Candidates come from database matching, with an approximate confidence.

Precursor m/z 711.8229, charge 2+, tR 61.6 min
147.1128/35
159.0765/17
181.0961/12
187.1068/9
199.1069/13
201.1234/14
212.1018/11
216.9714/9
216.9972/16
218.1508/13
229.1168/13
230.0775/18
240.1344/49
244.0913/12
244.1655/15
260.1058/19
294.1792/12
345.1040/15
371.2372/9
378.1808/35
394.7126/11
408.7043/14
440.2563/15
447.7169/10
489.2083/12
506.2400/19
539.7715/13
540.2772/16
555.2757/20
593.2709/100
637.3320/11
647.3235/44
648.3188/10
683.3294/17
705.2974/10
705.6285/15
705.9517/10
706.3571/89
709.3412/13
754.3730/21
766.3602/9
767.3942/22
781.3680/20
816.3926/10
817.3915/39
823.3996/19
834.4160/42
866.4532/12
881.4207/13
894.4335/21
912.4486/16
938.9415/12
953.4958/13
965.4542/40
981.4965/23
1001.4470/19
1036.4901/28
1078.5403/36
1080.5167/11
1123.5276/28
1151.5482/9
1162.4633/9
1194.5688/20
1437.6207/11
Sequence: DNDPDVDLFSGTK, highly likely
PTMs: none
Theoretical neutral mass: 1421.6311 Da
Error: +0.1 ppm
Intensity explained: 15%
Bonds covered: 6 of 12
Protein: WASH complex subunit 2A (WASHC2A, F1MTG3)
Protein positions: 851-863
Order taken from the database: D1-N2, D7-T12
Peak labels: 147.1128 -> y1 | 230.0775 -> b2 | 345.1040 -> b3 | 539.7715 -> y10^2+ | 540.2772 -> y10^2+ isotope | 767.3942 -> y7 | 866.4532 -> y8 | 981.4965 -> y9 | 1078.5403 -> y10

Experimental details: Material from Bos taurus was analysed. Experimental condition: material: testes parenchyma. Digestion enzyme: trypsin. Spectra were recorded on Q Exactive using HCD fragmentation.